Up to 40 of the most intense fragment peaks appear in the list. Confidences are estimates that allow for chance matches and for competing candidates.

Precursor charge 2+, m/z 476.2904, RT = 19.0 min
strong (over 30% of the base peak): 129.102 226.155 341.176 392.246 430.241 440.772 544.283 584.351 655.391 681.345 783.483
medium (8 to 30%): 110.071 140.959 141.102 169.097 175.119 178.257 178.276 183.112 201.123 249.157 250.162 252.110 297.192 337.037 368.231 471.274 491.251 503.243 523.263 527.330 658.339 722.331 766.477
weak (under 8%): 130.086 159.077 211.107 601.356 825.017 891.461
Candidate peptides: {"APKAGPGVVR": 0.98}
Mods: none
Molecular formula: C42H74N14O11
Calculated monoisotopic mass: 950.5661 Da
Precursor mass error: +0.1 ppm
Share of listed intensity explained: 50%
Bonds covered: 6 of 9
From protein: Microtubule-associated protein RP/EB family member 1 (MAPRE1, Q15691)
Residues: 172-181
Species: Homo sapiens
Measured neutral mass: 950.566 Da
Order not shown by the fragments: P6-V9
Explained peaks:
y7: 655.391
y9²⁺: 440.772
y6: 584.351
y8: 783.483
y8²⁺: 392.246
internal PK: 226.155
a2: 141.102
b2: 169.097
y5: 527.330
b3: 297.192
b4: 368.231
y1: 175.119

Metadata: The analysed material came from Homo sapiens. Recorded for this sample: clinical group: acute myeloid leukemia; extract: HLA-bound peptides (immunoprecipitation). Undigested sample; no protease applied. Fragmentation by HCD.